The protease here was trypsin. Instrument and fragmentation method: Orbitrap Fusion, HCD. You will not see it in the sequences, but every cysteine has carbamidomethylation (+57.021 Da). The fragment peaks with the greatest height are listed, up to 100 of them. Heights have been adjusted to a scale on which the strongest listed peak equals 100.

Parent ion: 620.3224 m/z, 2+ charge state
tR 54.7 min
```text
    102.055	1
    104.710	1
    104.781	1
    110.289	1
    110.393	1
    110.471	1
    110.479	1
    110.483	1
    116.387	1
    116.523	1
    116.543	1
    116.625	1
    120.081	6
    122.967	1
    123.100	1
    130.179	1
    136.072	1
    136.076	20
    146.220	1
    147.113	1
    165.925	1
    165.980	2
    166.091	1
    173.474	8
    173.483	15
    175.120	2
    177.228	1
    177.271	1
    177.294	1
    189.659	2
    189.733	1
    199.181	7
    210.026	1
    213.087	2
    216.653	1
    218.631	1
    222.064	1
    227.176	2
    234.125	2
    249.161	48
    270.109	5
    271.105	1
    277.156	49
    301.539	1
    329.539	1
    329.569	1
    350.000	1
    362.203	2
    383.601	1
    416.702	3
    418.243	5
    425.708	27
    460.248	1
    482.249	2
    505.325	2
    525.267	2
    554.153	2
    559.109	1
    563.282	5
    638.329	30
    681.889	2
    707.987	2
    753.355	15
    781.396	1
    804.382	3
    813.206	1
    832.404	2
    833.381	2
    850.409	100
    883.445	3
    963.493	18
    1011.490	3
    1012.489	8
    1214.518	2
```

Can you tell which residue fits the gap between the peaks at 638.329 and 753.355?
The peaks are 115.026 apart, matching aspartate (D) with residue mass 115.027.

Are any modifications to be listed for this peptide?
Nope.

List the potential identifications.
YLLPDGYATAR
Conf.: 99%

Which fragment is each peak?
136.076 Imm-Y | 175.120 y1 | 199.181 int(LL-CO) | 213.087 int(PD) | 227.176 int(LL) | 249.161 a2 | 270.109 int(PDG) | 277.156 b2 | 416.702 y8-H2O 2+ | 418.243 y4 | 425.708 y8 2+ | 482.249 y9 2+ | 638.329 y6 | 753.355 y7 | 832.404 y8-H2O | 833.381 y8-NH3 | 850.409 y8 | 963.493 y9

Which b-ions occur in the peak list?
b2.